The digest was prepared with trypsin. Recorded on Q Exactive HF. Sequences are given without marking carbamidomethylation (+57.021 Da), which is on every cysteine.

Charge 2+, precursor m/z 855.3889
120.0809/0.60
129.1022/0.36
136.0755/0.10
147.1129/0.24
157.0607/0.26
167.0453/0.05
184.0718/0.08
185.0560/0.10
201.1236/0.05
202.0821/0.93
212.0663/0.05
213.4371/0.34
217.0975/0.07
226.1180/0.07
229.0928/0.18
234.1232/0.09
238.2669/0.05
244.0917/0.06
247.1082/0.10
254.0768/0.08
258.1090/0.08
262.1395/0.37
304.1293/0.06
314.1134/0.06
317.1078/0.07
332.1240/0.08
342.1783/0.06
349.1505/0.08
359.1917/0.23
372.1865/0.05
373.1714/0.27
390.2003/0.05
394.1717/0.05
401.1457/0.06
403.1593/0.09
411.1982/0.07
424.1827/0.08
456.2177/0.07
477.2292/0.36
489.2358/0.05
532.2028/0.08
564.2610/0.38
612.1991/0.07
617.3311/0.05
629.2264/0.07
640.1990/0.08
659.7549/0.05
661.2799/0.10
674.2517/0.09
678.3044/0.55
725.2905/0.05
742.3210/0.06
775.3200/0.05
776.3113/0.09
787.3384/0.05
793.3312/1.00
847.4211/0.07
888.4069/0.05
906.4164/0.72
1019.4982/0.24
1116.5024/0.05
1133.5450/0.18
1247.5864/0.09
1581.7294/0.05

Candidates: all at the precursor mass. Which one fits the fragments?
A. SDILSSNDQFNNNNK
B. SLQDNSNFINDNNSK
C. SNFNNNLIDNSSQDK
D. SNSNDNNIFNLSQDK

C, SNFNNNLIDNSSQDK. Number of matched b and y ions: 2 for A, 3 for B, 13 for C and 6 for D.

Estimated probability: 0.99
Matched peaks: 793.3312 [y7], 202.0821 [b2], 906.4164 [y8], 120.0809 [F immonium], 678.3044 [y6], 564.2610 [y5], 262.1395 [y2], 129.1022 [y1-H2O], 477.2292 [y4], 373.1714 [y3-NH3], 147.1129 [y1], 1019.4982 [y9], 1133.5450 [y10], 229.0928 [internal NN], 185.0560 [b2-NH3], 661.2799 [y6-NH3], 1247.5864 [y11], 674.2517 [b6-NH3], 776.3113 [y7-NH3], 349.1505 [b3], 184.0718 [b2-H2O], 332.1240 [b3-NH3], 317.1078 [internal DNS], 456.2177 [internal NNNL], 244.0917 [internal QD], 342.1783 [internal NNL], 372.1865 [y3-H2O], 390.2003 [y3], 888.4069 [y8-H2O], 787.3384 [b7-NH3], 775.3200 [y7-H2O]